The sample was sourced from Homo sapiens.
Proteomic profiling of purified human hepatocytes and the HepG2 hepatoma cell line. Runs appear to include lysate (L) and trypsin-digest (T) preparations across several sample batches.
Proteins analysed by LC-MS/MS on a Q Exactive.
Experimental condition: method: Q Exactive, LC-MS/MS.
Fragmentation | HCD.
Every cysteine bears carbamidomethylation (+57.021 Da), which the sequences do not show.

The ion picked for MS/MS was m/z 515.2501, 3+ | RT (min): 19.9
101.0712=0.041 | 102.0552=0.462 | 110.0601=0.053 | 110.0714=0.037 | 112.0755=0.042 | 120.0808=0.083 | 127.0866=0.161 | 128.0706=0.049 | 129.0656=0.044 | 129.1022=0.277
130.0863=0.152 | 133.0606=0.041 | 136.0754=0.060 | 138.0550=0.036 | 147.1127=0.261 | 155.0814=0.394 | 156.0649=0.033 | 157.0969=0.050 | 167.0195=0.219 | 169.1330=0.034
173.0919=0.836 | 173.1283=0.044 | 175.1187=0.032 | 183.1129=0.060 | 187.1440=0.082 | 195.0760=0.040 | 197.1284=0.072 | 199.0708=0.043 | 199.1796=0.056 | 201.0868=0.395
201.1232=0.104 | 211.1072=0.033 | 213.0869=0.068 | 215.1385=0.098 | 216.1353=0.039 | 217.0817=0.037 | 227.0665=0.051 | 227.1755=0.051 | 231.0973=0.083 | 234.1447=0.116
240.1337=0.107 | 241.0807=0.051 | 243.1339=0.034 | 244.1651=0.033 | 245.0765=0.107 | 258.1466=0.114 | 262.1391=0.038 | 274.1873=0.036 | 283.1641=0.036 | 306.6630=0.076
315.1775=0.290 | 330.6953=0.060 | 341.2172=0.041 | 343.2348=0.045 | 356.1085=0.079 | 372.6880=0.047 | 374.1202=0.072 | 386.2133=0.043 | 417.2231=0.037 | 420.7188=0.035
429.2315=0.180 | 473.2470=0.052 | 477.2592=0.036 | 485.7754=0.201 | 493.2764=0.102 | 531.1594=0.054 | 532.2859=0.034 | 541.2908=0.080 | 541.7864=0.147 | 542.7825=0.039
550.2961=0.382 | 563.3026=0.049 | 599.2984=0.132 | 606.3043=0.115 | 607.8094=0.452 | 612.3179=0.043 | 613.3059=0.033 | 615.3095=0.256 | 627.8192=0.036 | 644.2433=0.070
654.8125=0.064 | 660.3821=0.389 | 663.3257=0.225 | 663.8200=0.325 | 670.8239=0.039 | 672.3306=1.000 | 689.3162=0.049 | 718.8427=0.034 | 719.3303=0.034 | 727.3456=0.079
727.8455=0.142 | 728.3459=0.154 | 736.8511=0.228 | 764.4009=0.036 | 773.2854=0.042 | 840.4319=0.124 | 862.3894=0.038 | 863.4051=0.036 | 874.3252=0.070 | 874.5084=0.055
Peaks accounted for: imm E = 102.0552, y1 = 133.0606, a2 = 173.0919, int. IL-28 = 199.1796, b2 = 201.0868, int. EI-28 = 215.1385, int. ED-28 = 217.0817, int. ED-18 = 227.0665, int. IL = 227.1755, int. EI = 243.1339, int. ED = 245.0765, y5-17(2+) = 306.6630, y5(2+) = 315.1775, int. EED-18 = 356.1085, y6(2+) = 372.6880, int. EED = 374.1202, y3 = 386.2133, y7-17(2+) = 420.7188, y7(2+) = 429.2315, y4 = 473.2470, y8-17(2+) = 477.2592, y8(2+) = 485.7754, y9-18(2+) = 541.2908, y9-17(2+) = 541.7864, y9(2+) = 550.2961, y10-17(2+) = 599.2984, y10(2+) = 607.8094, y5-17 = 612.3179, y11-18(2+) = 663.3257, y11-17(2+) = 663.8200, y11(2+) = 672.3306, y6-17 = 727.3456, y12-18(2+) = 727.8455, y12-18(2+) M+1 = 728.3459, y12(2+) = 736.8511, y7-17 = 840.4319
Peptide: AEEDEILN(deam)RSPRN
Confidence: almost certain
Mods: deamidation on N8; Chemical formula: C62H102N20O26; Calculated mass: 1542.7274 Da; Intensity explained: 57%; Bonds covered: 11 of 12; Protein match: Calnexin (CANX, P27824); Taxon: Homo sapiens; Measured neutral mass: 1542.728 Da